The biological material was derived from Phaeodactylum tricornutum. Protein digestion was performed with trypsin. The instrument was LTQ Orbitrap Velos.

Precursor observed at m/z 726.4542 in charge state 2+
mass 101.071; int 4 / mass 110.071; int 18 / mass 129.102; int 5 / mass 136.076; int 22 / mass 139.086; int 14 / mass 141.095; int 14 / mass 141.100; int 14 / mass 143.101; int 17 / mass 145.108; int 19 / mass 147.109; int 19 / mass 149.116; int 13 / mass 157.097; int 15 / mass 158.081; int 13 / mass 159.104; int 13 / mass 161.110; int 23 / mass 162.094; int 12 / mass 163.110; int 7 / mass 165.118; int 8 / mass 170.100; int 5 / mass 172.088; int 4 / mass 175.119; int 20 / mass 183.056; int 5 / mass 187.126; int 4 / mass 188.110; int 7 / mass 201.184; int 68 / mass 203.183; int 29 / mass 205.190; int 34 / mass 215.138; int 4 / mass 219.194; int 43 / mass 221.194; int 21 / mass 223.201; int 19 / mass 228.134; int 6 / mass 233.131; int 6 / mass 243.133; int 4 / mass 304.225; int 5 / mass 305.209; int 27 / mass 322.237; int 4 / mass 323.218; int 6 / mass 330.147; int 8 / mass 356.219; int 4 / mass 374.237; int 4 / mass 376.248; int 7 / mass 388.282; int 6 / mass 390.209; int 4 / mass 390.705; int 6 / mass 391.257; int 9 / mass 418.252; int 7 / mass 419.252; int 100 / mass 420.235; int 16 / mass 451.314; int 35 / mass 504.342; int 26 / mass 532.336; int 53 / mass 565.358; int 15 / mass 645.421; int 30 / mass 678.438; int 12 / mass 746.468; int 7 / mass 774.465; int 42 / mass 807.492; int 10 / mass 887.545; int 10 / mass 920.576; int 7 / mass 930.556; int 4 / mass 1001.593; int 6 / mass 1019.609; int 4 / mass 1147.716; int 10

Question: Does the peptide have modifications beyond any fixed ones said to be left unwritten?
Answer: Yes, report an iTRAQ 8-plex tag on the N-terminus and an iTRAQ 8-plex tag on K7.

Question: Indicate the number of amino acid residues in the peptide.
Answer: Its length is 7 residues.

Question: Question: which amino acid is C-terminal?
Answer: K, that is, lysine.

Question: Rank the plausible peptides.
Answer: [iTRAQ8plex]-NILEINK[iTRAQ8plex] [almost certain]

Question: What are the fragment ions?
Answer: {"419.252": "b(1)", "532.336": "b(2)", "774.465": "b(4)", "451.314": "y(1)", "645.421": "b(3)", "305.209": "whole tag", "504.342": "a(2)", "565.358": "y(2)", "678.438": "y(3)", "887.545": "b(5)", "807.492": "y(4)", "391.257": "a(1)", "920.576": "y(5)", "746.468": "a(4)", "1001.593": "b(6)", "356.219": "internal-ILE"}

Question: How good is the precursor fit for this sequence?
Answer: The theoretical value, m/z 726.4557, yields a relative error of -2.1 ppm.

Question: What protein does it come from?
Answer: Uncharacterized protein (PHATRDRAFT_45609, B7FY95), residues 290 to 296.

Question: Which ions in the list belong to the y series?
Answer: y1, y2, y3, y4 and y5.